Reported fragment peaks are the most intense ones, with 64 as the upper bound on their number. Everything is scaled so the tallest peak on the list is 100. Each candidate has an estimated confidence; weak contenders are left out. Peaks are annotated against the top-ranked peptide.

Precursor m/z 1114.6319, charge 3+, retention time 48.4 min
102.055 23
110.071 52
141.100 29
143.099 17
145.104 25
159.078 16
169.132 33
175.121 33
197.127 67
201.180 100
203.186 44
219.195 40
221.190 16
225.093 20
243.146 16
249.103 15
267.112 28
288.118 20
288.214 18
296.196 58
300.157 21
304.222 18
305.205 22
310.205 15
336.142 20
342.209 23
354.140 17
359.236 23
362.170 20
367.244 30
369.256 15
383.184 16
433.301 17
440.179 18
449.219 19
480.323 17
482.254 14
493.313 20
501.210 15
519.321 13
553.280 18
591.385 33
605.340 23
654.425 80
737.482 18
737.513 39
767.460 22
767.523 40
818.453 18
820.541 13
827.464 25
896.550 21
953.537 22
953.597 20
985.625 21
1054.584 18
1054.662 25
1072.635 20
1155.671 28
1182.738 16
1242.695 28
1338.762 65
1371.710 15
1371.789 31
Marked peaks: y6 at 654.425 | b6 at 1338.762 | int PVV at 296.196 | imm(H) at 110.071 | y7 at 767.523 | b1 at 737.513 | y1 at 175.121 | y11 at 1155.671 | y12 at 1242.695 | b4-H2O at 1054.662 | b9 2+ at 827.464 | y3-NH3 at 342.209 | imm(E) at 102.055 | y3 at 359.236 | b3 at 985.625 | int GLE at 300.157 | y8 at 896.550 | b3 2+ at 493.313 | int TGE at 288.118 | b9-H2O 2+ at 818.453 | int SHE at 354.140 | int FSHE at 501.210 | b1 2+ at 369.256 | b2-H2O at 820.541
Interpretation: (+304.21)-K(+304.21)TFSHELSDFGLESTTGEIPVVAIR
ID confidence: 0.90
Also possible: -
Modifications: an iTRAQ 8-plex tag on the N-terminus and an iTRAQ 8-plex tag on K1
Precursor mass error: +18.3 ppm
Intensity explained: 42%
Backbone bonds with an ion: 11 of 24
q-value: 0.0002
From protein: Protein disulfide-isomerase A3 (Pdia3, P11598)
Stretches of unproven order: T2-F3, S4-E6, L7-D9, F10-E13, T15-G17, P20-V22, A23-I24

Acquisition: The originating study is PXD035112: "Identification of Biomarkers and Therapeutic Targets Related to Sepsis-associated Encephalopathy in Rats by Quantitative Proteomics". The sample analysed here came from Rattus norvegicus. Sample conditions: strain: Sprague-Dawley; material: whole brain tissue; time: 24 h after surgery; mixed groups: cecal ligation and puncture sepsis and sham surgery. Proteins were digested with trypsin. MS instrument: TripleTOF 5600.